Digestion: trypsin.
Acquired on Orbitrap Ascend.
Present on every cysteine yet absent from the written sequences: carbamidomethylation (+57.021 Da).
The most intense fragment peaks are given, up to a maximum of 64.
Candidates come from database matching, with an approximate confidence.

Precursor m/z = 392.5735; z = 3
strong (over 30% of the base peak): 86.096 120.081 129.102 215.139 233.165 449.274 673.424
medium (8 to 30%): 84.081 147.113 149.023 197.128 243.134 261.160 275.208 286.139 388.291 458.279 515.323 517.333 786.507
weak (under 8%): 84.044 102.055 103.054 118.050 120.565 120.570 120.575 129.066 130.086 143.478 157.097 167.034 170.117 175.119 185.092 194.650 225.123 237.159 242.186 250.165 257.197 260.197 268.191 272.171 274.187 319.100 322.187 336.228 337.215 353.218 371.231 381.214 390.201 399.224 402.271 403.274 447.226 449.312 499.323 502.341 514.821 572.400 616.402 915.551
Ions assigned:
147.11,y1
275.21,y2
388.29,y3
194.65,y3++
517.33,y4
616.40,y5
673.42,y6
337.22,y6++
786.51,y7
915.55,y8
458.28,y8++
514.82,y9++
261.16,b2
390.20,b3
129.10,y1-H2O
130.09,y1-NH3
257.20,y2-H2O
499.32,y4-H2O
250.17,y4-H2O++
449.27,y8-H2O++
233.17,a2
157.10,int. GV
215.14,int. LE-CO
225.12,int. LE-H2O
242.19,int. LK
243.13,int. LE
286.14,int. GVE
353.22,int. ELK-H2O
371.23,int. ELK
399.22,int. EIGV
84.04,Imm-E-H2O
84.08,Imm-K-NH3
86.10,Imm-L/I
102.06,Imm-E
120.08,Imm-F
515.32,y9++ iso1
Interpretation: FLEIGVELKK (0.99)
Formula: C56H94N12O15
Theoretical neutral mass: 1174.6962 Da
Precursor mass error: +2.1 ppm
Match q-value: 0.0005
Precursor neutral mass: 1174.699 Da